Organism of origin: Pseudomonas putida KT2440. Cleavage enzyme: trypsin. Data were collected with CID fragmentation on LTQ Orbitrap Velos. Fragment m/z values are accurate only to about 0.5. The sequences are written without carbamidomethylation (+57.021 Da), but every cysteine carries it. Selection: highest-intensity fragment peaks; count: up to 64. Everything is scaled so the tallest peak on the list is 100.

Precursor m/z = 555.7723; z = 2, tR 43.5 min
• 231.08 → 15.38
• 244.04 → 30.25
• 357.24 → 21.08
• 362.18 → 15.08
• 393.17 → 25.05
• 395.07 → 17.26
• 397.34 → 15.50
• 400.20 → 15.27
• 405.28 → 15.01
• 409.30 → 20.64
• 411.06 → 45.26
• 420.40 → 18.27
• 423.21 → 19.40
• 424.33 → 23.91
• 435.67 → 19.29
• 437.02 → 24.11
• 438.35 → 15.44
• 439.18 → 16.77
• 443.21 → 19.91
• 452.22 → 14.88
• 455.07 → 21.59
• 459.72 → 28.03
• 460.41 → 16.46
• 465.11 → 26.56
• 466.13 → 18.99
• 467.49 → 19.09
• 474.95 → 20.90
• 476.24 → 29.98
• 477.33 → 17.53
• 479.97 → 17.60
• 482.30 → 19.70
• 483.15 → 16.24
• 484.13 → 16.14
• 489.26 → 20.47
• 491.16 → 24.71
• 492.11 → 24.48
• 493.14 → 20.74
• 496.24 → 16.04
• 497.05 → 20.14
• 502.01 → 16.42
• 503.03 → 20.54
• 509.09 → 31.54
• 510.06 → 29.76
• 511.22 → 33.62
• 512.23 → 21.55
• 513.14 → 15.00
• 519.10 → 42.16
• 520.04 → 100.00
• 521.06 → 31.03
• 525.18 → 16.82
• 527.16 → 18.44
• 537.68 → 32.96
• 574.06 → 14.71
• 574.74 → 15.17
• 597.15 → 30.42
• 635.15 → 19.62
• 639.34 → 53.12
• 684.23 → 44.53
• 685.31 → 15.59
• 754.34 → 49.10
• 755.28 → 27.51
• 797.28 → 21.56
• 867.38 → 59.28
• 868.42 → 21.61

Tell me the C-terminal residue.
Arginine (R)

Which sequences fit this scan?
#1 DQLDYSTLR - secure

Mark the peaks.
b2 244.04, b3 357.24, y4 476.24, b5 635.15, y5 639.34, y6 754.34, y6 iso1 755.28, y7 867.38, y7 iso1 868.42

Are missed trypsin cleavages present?
It has none.

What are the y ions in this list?
y4, y5, y6 and y7.